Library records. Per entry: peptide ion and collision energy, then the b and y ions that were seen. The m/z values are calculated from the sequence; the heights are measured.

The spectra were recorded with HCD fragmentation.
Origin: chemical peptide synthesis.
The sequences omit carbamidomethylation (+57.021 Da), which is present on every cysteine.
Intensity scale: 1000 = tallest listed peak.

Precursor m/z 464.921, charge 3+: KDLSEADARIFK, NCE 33
147.113: 260 (y1)
244.129: 90 (b2)
294.181: 130 (y2)
317.705: 1000 (y5++)
357.213: 70 (b3)
375.219: 30 (y6++)
407.265: 20 (y3)
410.737: 100 (y7++)
444.245: 50 (b4)
475.259: 70 (y8++)
493.749: 190 (b9++)
518.775: 330 (y9++)
550.291: 70 (b10++)
563.366: 40 (y4)
573.288: 90 (b5)
575.317: 180 (y10++)
623.825: 80 (b11++)
632.830: 350 (y11++)
634.404: 290 (y5)
644.325: 30 (b6)
749.430: 230 (y6)
759.352: 160 (b7)
820.468: 280 (y7)
949.510: 150 (y8)
1036.542: 310 (y9)

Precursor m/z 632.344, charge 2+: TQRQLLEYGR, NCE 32
175.119: 426 (y1)
230.114: 298 (b2)
232.140: 128 (y2)
386.215: 298 (b3)
395.204: 1000 (y3)
435.246: 21 (b7++)
514.273: 85 (b4)
517.791: 170 (y8++)
524.246: 298 (y4)
581.820: 170 (y9++)
627.357: 170 (b5)
637.330: 404 (y5)
740.441: 234 (b6)
750.414: 319 (y6)
869.484: 851 (b7)
878.473: 489 (y7)
1032.547: 128 (b8)
1089.569: 170 (b9)

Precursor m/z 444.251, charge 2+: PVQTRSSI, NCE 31
132.102: 20 (y1)
197.128: 160 (b2)
219.134: 10 (y2)
325.187: 30 (b3)
335.188: 20 (b6++)
378.704: 20 (b7++)
462.267: 30 (y4)
563.315: 190 (y5)
691.373: 1000 (y6)
756.400: 30 (b7)
790.442: 540 (y7)

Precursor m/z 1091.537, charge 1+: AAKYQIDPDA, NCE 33
143.081: 50 (b2)
205.082: 20 (y2)
271.176: 370 (b3)
302.135: 500 (y3)
417.162: 230 (y4)
434.240: 1000 (b4)
562.298: 760 (b5)
675.382: 410 (b6)
790.409: 480 (b7)
821.368: 20 (y7)
949.463: 30 (y8)
1002.489: 60 (b9)

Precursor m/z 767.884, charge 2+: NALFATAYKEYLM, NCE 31
150.058: 250 (y1)
186.087: 480 (b2)
263.142: 260 (y2)
299.171: 1000 (b3)
446.240: 140 (b4)
517.277: 90 (b5)
555.285: 40 (b10++)
618.325: 60 (b6)
683.343: 190 (y5)
689.362: 50 (b7)
846.407: 160 (y6)
852.425: 40 (b8)
917.444: 80 (y7)
1018.491: 160 (y8)
1089.529: 230 (y9)
1109.563: 280 (b10)
1236.597: 230 (y10)
1272.626: 210 (b11)
1349.681: 30 (y11)
1385.710: 30 (b12)

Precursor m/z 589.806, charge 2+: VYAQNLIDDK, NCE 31
147.113: 50 (y1)
262.140: 180 (y2)
263.139: 380 (b2)
334.176: 60 (b3)
377.167: 210 (y3)
423.222: 20 (y7++)
458.740: 10 (y8++)
462.235: 10 (b4)
490.251: 180 (y4)
603.335: 90 (y5)
689.362: 20 (b6)
717.378: 260 (y6)
845.436: 160 (y7)
916.473: 1000 (y8)
917.473: 370 (b8)
1079.537: 220 (y9)

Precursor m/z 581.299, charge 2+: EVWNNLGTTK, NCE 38
147.113: 380 (y1)
229.118: 180 (b2)
248.160: 470 (y2)
349.208: 310 (y3)
406.230: 1000 (y4)
519.314: 510 (y5)
633.357: 580 (y6)
747.400: 850 (y7)
933.479: 510 (y8)

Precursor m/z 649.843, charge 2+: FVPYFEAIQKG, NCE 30
204.134: 120 (y2)
247.144: 160 (b2)
332.193: 60 (y3)
445.277: 40 (y4)
516.314: 70 (y5)
526.774: 1000 (y9++)
576.308: 10 (y10++)
645.357: 70 (y6)
792.425: 340 (y7)
955.488: 150 (y8)
1052.541: 380 (y9)

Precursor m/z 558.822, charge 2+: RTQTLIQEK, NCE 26
147.113: 580 (y1)
276.155: 440 (y2)
357.219: 120 (b6++)
404.214: 180 (y3)
600.346: 480 (b5)
713.430: 1000 (b6)
841.489: 910 (b7)
970.532: 660 (b8)

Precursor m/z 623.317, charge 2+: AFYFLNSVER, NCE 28
175.119: 70 (y1)
219.113: 460 (b2)
304.162: 60 (y2)
382.176: 410 (b3)
403.230: 50 (y3)
432.732: 30 (y7++)
490.262: 190 (y4)
514.264: 210 (y8++)
529.245: 100 (b4)
587.798: 30 (y9++)
604.305: 730 (y5)
642.329: 40 (b5)
717.389: 950 (y6)
864.457: 1000 (y7)
1027.521: 810 (y8)
1174.589: 10 (y9)

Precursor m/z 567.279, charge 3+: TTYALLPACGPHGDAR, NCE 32
203.103: 110 (b2)
246.156: 300 (y2)
366.166: 50 (b3)
418.204: 40 (y4)
435.188: 100 (y8++)
437.203: 60 (b4)
470.706: 70 (y9++)
519.233: 1000 (y10++)
550.287: 20 (b5)
555.263: 10 (y5)
575.775: 210 (y11++)
632.317: 30 (y12++)
652.316: 60 (y6)
667.835: 20 (y13++)
709.338: 100 (y7)
869.368: 80 (y8)
940.405: 60 (y9)
1037.458: 310 (y10)
1150.542: 20 (y11)

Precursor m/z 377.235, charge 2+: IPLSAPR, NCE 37
175.119: 90 (y1)
211.144: 130 (b2)
272.172: 100 (y2)
320.692: 60 (y6++)
343.209: 70 (y3)
430.241: 1000 (y4)
543.325: 750 (y5)
640.378: 240 (y6)

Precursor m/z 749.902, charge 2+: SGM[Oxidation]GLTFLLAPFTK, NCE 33
145.061: 10 (b2)
147.113: 60 (y1)
248.160: 230 (y2)
292.096: 60 (b3)
349.118: 140 (b4)
395.229: 60 (y3)
462.202: 100 (b5)
492.282: 1000 (y4)
563.319: 410 (y5)
676.403: 170 (y6)
710.318: 20 (b7)
789.487: 130 (y7)
823.402: 30 (b8)
936.555: 150 (y8)
1007.523: 10 (b10)
1037.603: 250 (y9)
1150.687: 30 (y10)
1207.708: 80 (y11)

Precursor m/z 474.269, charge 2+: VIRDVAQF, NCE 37
166.086: 870 (y1)
213.160: 60 (b2)
242.648: 160 (b4++)
292.182: 30 (b5++)
294.145: 20 (y2)
368.193: 30 (y6++)
369.261: 90 (b3)
484.288: 810 (b4)
583.356: 720 (b5)
654.393: 1000 (b6)
735.378: 80 (y6)
782.452: 330 (b7)
848.462: 30 (y7)